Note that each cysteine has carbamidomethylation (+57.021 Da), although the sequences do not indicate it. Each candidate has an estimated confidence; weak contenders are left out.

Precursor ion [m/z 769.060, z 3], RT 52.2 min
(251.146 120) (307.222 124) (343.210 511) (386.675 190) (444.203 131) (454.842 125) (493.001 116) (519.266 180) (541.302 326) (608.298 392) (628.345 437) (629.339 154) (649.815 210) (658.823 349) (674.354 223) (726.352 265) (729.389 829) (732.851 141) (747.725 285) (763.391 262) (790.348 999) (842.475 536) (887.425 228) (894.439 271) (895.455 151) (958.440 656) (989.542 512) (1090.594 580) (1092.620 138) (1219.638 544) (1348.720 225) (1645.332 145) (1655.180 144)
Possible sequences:
1. RVDM[+15.9949]ASNPAKETFITGLDAPR, 0.99
Elemental formula: C98H161N29O33S
Calculated monoisotopic mass: 2304.1532 Da
Bonds covered: 10 of 20
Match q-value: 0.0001
Organism: Mus musculus
Stretches of unproven order: R1-N7, G16-D18, A19-R21
Labelled peaks: 790.348 is b7, 729.389 is y7, 958.440 is b9, 1090.594 is y10, 1219.638 is y11, 842.475 is y8, 989.542 is y9, 343.210 is y3, 628.345 is y6, 608.298 is b11++, 658.823 is b12++, 747.725 is p-CH4SO+++, 894.439 is b9-CH4SO, 726.352 is b7-CH4SO, 763.391 is p-NH3+++, 674.354 is y12++, 649.815 is b12-H2O++, 386.675 is b7-H2O++, 444.203 is b8++

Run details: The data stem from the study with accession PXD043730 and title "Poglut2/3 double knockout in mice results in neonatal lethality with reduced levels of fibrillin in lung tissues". The sample was obtained from Mus musculus. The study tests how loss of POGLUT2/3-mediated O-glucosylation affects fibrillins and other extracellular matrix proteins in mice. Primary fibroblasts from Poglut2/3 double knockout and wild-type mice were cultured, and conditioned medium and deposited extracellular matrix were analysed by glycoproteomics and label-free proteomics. The protease here was trypsin. MS instrument: Q Exactive | fragmentation: HCD.